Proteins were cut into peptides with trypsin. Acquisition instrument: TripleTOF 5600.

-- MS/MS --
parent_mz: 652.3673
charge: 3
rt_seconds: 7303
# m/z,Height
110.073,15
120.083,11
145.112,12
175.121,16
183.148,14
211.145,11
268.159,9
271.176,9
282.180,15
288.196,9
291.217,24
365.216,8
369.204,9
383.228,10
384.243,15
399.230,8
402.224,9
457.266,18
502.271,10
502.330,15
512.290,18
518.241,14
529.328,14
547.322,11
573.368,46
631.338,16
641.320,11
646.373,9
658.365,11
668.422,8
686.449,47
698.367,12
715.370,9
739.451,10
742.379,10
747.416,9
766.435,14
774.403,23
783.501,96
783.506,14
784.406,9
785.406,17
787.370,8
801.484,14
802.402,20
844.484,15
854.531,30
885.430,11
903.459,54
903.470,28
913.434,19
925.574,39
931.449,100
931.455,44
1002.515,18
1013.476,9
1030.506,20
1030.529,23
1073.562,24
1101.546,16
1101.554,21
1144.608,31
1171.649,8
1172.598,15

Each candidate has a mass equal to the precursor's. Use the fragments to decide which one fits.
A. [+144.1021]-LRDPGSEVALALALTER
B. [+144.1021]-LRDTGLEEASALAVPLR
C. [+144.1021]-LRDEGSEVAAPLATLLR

Answer: C
b and y ion matches: 2 for A, 2 for B and 14 for C.

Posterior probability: 0.99
Interpreted peaks:
y1: 175.121
y2-NH3: 271.176
APL internal: 282.180
y2: 288.196
PLAT internal: 383.228
y4: 502.330
b3-NH3: 512.290
b3: 529.328
y5: 573.368
prec-H2O^3+: 646.373
b4: 658.365
y6: 686.449
b5-NH3: 698.367
b5: 715.370
y7: 783.506
b6-H2O: 784.406
b6: 802.402
y8: 854.531
a7: 903.459
b7-H2O: 913.434
y9: 925.574
b7: 931.455
b8-NH3: 1013.476
b8: 1030.529
a9: 1073.562
b9: 1101.554
b10: 1172.598